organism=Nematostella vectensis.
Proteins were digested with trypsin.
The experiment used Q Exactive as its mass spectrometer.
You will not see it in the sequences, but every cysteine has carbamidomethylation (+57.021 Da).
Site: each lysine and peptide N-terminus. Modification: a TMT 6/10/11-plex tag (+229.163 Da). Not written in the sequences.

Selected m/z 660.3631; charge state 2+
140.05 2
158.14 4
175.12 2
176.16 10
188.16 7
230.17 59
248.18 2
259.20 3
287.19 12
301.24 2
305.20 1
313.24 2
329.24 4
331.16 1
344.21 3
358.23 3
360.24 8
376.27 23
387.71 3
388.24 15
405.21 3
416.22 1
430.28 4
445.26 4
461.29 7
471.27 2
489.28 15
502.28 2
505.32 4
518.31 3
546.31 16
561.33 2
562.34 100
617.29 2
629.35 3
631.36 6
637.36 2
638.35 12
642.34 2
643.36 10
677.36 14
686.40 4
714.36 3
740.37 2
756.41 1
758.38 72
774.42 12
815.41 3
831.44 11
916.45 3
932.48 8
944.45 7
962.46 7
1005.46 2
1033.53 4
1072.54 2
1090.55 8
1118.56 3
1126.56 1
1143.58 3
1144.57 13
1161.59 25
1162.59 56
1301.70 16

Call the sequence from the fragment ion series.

The precursor ion at m/z 660.3631 carries charge 2+, so its neutral mass is 1318.712 Da.

Here is the y series, read from the C-terminus and starting from water plus a proton (19.018):
y1 376.27: +357.25 = K(+229.16)
y2 505.32: +129.05 = E
y3 562.34: +57.02 = G
y4 677.36: +115.02 = tentatively D
y5 774.42: +97.06 = P
y6 831.44: +57.02 = G
y7 932.48: +101.04 = T
y8 1033.53: +101.05 = T
End of the y ladder to MH+: 286.19 = G with the terminal +229.16

b series, read from the N-terminus, starting from a proton (1.007):
b1 287.19: +286.18 = G with the terminal +229.16
b2 388.24: +101.05 = T
b3 489.28: +101.04 = T
b4 546.31: +57.03 = G
b5 643.36: +97.05 = P
b6 758.38: +115.02 = tentatively D
b7 815.41: +57.03 = G
b8 944.45: +129.04 = E
Subtracting water and the last b ion from MH+: 357.26 = K(+229.16)

So far the sequence reads GTTGP<115.02>GEK, with masses in place of the unread parts.

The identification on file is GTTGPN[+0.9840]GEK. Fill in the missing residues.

The gap of 115.02 is N[+0.9840], calculated 115.027.
Whole peptide: calculated 1318.713 Da, measured 1318.712.

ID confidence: 99%
What each peak is: 230.17 whole tag; 259.20 a1; 287.19 b1; 360.24 a2; 376.27 y1; 387.71 y5^2; 388.24 b2; 416.22 y6^2; 461.29 a3; 471.27 b3-18; 489.28 b3; 505.32 y2; 518.31 a4; 546.31 b4; 562.34 y3; 643.36 b5; 677.36 y4; 740.37 b6-18; 756.41 y5-18; 758.38 b6; 774.42 y5; 815.41 b7; 831.44 y6; 916.45 a8; 932.48 y7; 944.45 b8; 1033.53 y8